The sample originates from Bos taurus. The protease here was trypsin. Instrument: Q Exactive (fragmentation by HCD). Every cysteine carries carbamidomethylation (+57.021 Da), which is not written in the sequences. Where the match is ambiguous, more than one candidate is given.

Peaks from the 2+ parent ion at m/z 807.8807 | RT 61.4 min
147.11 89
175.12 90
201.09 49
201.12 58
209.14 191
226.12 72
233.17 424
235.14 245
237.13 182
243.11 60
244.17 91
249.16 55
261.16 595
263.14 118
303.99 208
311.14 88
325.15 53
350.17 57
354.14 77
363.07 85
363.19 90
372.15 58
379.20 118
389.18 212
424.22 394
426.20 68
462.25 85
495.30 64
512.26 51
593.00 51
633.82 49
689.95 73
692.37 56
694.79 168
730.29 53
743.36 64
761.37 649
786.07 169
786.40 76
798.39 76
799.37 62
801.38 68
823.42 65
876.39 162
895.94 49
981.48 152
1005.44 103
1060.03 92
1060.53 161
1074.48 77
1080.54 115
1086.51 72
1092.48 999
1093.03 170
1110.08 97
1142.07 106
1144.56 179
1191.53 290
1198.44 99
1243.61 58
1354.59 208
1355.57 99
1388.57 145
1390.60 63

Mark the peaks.
* 147.11 = y1
* 233.17 = a2
* 235.14 = internal YV-CO
* 261.16 = b2
* 263.14 = internal YV
* 311.14 = internal FY
* 363.19 = y3
* 424.22 = b3
* 462.25 = y4
* 743.36 = y7-H2O
* 761.37 = y7
* 799.37 = prec-NH3++
* 876.39 = y8
* 1005.44 = y9
* 1092.48 = y10
* 1191.53 = y11
* 1354.59 = y12

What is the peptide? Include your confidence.
1) LFYVSEDPSDVSEK | 0.99

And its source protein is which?
Glycogen debranching enzyme (AGL, A0AAA9SJD1), residues 1338 to 1351.

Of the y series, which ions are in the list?
y1, y3, y4, y7, y8, y9, y10, y11 and y12.